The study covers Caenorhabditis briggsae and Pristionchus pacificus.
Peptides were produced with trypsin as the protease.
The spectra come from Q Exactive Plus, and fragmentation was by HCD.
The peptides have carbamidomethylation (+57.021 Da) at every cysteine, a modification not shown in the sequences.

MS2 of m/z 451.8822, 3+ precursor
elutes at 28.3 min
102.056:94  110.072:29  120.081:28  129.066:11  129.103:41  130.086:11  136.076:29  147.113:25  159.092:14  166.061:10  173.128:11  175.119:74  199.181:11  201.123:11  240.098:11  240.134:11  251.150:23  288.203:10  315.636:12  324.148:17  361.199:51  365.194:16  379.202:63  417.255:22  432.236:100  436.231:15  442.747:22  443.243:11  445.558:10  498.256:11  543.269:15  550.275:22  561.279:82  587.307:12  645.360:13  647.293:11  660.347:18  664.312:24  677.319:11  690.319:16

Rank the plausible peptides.
- IHNANNEEAWR: 99%

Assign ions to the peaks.
- 102.056: imm E
- 110.072: imm H
- 159.092: imm W
- 175.119: y1+
- 251.150: b2+
- 324.148: b6-NH3++
- 361.199: y2+
- 365.194: b3+
- 432.236: y3+
- 436.231: b4+
- 543.269: y4-H2O+
- 550.275: b5+
- 561.279: y4+
- 647.293: b6-NH3+
- 664.312: b6+
- 677.319: precursor++
- 690.319: y5+

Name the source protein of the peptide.
Holocytochrome c-type synthase (cchl-1, A8WT56, Caenorhabditis briggsae), residues 143 to 153 (shared; other genes: 2).

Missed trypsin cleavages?
Count: 0.